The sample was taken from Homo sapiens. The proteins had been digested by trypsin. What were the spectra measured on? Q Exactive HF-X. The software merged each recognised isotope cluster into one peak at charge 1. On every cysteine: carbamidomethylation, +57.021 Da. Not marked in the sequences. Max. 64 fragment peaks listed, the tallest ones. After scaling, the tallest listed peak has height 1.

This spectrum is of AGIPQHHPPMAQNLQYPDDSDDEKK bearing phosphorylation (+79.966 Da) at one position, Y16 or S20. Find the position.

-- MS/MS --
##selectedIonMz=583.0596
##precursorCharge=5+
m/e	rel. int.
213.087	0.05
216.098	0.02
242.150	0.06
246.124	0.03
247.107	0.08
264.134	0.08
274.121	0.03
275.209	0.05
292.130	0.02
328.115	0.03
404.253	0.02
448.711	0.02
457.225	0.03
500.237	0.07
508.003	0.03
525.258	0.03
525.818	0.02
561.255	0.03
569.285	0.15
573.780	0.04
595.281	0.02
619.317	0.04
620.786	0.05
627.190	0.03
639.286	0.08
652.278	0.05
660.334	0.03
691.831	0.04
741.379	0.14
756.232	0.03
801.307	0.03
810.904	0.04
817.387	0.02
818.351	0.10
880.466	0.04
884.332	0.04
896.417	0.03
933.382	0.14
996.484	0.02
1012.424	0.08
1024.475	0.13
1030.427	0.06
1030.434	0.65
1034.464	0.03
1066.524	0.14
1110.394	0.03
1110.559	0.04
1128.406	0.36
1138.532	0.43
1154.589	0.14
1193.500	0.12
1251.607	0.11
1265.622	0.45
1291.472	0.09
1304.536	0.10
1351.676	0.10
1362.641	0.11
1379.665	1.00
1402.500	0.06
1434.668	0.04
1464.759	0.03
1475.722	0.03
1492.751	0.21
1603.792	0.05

The peptide is AGIPQHHPPMAQNLQYPDDS[Phospho]DDEKK; the site is S20. There is a fit between y6+ at 801.307 and y9+ at 1128.406 and S20, and none between y6+ at 801.307 and y9+ at 1128.406 and Y16.

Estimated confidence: very strong, 99%
Ions assigned:
- 1379.665: b13+
- 1030.434: y9-H3PO4+
- 1265.622: b12+
- 1128.406: y9+
- 1492.751: b14+
- 569.285: b11++
- 1066.524: b10+
- 741.379: b7+
- 933.382: y8-H3PO4+
- 1193.500: y10-H3PO4+
- 1362.641: b13-NH3+
- 1351.676: a13+
- 818.351: y7-H3PO4+
- 1291.472: y10+
- 264.134: int. QY-CO
- 500.237: int. PQHH
- 242.150: b3+
- 1402.500: y11-NH3+
- 275.209: y2+
- 213.087: int. PD
- 1603.792: b15-NH3+
- 810.904: b15++
- 1475.722: b14-NH3+
- 1110.394: y9-H2O+
- 525.258: b10-NH3++
- 1464.759: a14+
- 328.115: int. PDD
- 801.307: y6+
- 404.253: y3+
- 292.130: int. QY